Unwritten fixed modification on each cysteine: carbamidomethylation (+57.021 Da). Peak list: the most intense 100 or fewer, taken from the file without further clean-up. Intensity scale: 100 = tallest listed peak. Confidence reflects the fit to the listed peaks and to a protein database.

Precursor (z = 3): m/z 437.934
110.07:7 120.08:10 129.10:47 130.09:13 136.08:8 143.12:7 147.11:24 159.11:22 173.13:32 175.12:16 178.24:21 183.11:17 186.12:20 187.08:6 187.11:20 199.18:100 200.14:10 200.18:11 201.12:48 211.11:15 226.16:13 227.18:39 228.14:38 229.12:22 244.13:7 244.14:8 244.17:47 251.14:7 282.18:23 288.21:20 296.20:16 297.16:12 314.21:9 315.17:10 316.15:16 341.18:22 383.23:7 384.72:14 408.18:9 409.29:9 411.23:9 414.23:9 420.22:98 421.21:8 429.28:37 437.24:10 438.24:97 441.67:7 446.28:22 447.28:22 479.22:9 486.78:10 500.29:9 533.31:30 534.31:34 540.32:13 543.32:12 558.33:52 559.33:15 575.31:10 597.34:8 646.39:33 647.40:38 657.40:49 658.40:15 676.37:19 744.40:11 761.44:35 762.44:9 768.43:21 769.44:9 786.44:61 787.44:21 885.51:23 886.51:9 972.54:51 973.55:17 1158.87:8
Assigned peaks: 147.11 = y1 +K, 244.17 = y2 +P, 429.28 = y4 +GK, 558.33 = y5 +E, 657.40 = y6 +V, 786.44 = y7 +E, 885.51 = y8 +V, 972.54 = y9 +S, 543.32 = y10++ +L, 227.18 = b2 +IL, 129.10 = y1-H2O, 130.09 = y1-NH3, 226.16 = y2-H2O, 540.32 = y5-H2O, 768.43 = y7-H2O, 384.72 = y7-H2O++, 534.31 = y10-H2O++, 409.29 = b4-H2O, 199.18 = a2, 159.11 = internal SV-CO, 173.13 = internal LS-CO, 183.11 = internal LS-H2O, 186.12 = internal GK, 187.11 = internal SV, 201.12 = internal LS, 211.11 = internal VE-H2O, 229.12 = internal VE, 296.20 = internal LLS-H2O, 297.16 = internal EGK-H2O, 314.21 = internal LLS, 315.17 = internal EGK, 316.15 = internal SVE, 414.23 = internal VEGK, 200.18 = a2 isotope, 559.33 = y5 isotope, 658.40 = y6 isotope, 769.44 = y7-H2O isotope, 787.44 = y7 isotope, 886.51 = y8 isotope, 973.55 = y9 isotope
Leading candidate: ILLSVEVEGKPK (high, 99%)
Bond coverage: 9 of 11
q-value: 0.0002
Precursor neutral mass: 1310.780 Da
Order not fixed by the main ion series: G9-K10

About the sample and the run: The sample material stems from Caenorhabditis elegans. Experimental condition: material: whole body; genotype: wild type; treatment: Pseudomonas lurida MYb11; time: 12 h post L4 (young adult); medium: peptone-free medium plates. For digestion, trypsin was used. The instrument was Orbitrap Fusion Lumos, and the fragmentation method was HCD.